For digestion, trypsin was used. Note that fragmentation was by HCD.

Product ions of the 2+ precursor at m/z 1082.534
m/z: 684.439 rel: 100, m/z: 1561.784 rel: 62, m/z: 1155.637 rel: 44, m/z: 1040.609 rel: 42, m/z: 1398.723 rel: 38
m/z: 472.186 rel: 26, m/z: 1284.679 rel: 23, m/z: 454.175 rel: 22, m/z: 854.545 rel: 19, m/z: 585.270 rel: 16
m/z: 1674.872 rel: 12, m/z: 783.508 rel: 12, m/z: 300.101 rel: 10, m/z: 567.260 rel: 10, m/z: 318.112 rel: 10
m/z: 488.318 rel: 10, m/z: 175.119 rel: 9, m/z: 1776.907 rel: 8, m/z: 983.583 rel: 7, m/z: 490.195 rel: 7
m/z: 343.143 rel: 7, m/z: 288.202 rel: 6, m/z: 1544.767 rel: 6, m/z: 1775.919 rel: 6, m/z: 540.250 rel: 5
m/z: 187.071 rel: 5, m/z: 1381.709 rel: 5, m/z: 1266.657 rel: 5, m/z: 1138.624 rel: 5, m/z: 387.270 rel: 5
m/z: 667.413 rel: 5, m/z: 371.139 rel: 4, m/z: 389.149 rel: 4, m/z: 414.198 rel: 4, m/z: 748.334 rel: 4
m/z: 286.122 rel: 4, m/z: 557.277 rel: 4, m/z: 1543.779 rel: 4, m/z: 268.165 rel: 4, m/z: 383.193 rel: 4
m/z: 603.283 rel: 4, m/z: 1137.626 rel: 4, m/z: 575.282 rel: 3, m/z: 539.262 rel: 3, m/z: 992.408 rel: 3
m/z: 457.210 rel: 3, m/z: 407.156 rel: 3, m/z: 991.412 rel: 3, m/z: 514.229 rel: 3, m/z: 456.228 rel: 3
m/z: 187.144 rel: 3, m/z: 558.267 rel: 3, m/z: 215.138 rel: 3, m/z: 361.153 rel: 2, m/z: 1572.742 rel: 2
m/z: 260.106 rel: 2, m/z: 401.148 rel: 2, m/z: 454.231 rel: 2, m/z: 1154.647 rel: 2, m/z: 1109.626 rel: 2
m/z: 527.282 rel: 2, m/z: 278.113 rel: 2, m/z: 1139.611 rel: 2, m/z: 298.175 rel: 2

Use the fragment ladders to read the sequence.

The precursor sits at m/z 1082.534 with charge 2+, so the neutral mass is 2163.053 Da.

From a start of water plus a proton (19.018), the y ions read from the C-terminal end:
y1 175.119: +156.101 = R
y2 288.202: +113.083 = L/I
y3 387.270: +99.068 = V
y4 488.318: +101.048 = T
y6 684.439: +196.121 = possibly P + V (order not shown)
y7 783.508: +99.069 = V
y8 854.545: +71.037 = A
y9 983.583: +129.038 = E
y10 1040.609: +57.026 = G
y11 1155.637: +115.028 = a gap consistent with D
y12 1284.679: +129.042 = E
y13 1398.723: +114.044 = N
y14 1561.784: +163.061 = Y
y15 1674.872: +113.088 = L/I
y16 1775.919: +101.047 = T
Step from the last y ion to MH+: 388.14 = a gap that this step does not resolve

Reading the b ions from the N-terminus, with a proton (1.007) as the start:
b? 187.071: +186.064 = possibly W, or A + D, or E + G (order not shown)
b? 318.112: +131.041 = M
b? 389.149: +71.037 = A
b? 490.195: +101.046 = T
b? 603.283: +113.088 = L/I

What the steps support is [186.064]MATLYNE[115.028]GEAV[196.121]TVLR; they leave the rest open. Leu and Ile weigh the same, so both are written L.

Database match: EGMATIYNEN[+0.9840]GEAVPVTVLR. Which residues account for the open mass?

186.064 Da is EG, whose residues add up to 186.064.
115.028 Da is N[+0.9840], whose residues add up to 115.027.
196.121 Da is PV, whose residues add up to 196.121.
The whole peptide comes to 2163.052 Da, against 2163.053 measured.

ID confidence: 99%
Marked peaks: 175.119 [y_1+], 288.202 [y_2+], 387.270 [y_3+], 488.318 [y_4+], 684.439 [y_6+], 783.508 [y_7+], 854.545 [y_8+], 983.583 [y_9+], 1040.609 [y_10+], 1155.637 [y_11+], 1284.679 [y_12+], 1398.723 [y_13+], 1561.784 [y_14+], 1674.872 [y_15+], 1775.919 [y_16+], 187.071 [b_2+], 318.112 [b_3+], 389.149 [b_4+], 490.195 [b_5+], 603.283 [b_6+], 667.413 [y_6-NH3+], 1137.626 [y_11-H2O+], 1266.657 [y_12-H2O+], 1543.779 [y_14-H2O+], 1544.767 [y_14-NH3+], 300.101 [b_3-H2O+], 371.139 [b_4-H2O+], 472.186 [b_5-H2O+], 585.270 [b_6-H2O+], 748.334 [b_7-H2O+], 991.412 [b_9-H2O+], 992.408 [b_9-NH3+], 361.153 [a_4+], 575.282 [a_6+], 187.144 [int(TI-CO)], 215.138 [int(TI)], 260.106 [int(GMA)], 268.165 [int(AVP)], 278.113 [int(YN)], 298.175 [int(PVT)], 407.156 [int(YNE)], 1138.624 [y_11-H2O+ isotope]